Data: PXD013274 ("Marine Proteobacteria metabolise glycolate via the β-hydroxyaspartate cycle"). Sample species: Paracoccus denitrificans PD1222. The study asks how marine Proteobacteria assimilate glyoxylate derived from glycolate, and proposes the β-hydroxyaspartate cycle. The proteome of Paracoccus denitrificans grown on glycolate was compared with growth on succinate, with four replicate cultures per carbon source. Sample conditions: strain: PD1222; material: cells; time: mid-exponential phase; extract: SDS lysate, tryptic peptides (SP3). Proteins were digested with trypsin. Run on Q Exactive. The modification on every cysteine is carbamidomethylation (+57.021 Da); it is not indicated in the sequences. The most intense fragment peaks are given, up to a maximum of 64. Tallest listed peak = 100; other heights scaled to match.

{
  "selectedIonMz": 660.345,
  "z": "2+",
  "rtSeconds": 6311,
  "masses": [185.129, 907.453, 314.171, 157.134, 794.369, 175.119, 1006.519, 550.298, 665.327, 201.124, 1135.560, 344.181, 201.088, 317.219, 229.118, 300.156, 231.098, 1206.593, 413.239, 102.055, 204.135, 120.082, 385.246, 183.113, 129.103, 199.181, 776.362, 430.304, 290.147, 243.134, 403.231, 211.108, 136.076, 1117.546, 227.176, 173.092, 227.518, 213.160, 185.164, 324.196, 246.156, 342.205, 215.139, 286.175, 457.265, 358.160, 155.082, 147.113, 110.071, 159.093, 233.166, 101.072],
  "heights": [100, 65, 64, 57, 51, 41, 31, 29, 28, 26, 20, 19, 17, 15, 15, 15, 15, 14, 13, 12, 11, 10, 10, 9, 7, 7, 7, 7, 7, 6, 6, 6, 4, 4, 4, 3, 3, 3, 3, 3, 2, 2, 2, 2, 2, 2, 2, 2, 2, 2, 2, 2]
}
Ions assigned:
175.119 → y1
290.147 → y2
403.231 → y3
550.298 → y4
665.327 → y5
794.369 → y6
907.453 → y7
1006.519 → y8
1135.560 → y9
1206.593 → y10
185.129 → b2
314.171 → b3
413.239 → b4
776.362 → y6-H2O
1117.546 → y9-H2O
157.134 → a2
286.175 → a3
385.246 → a4
173.092 → internal AE-CO
185.164 → internal VL-CO
201.088 → internal AE
201.124 → internal EV-CO
211.108 → internal EV-H2O
213.160 → internal VL
215.139 → internal LE-CO
229.118 → internal EV
243.134 → internal LE
300.156 → internal AEV
342.205 → internal EVL
358.160 → internal LED
102.055 → immonium E
120.082 → immonium F
Proposed peptides:
1. LAEVLEDFLDR [0.99]
Modified residues: none
Calculated monoisotopic mass: 1318.6769 Da
Share of listed intensity explained: 85%
Protein match: N-formylglutamate amidohydrolase (Pden_2277, A1B4C5)
Order taken from the database: none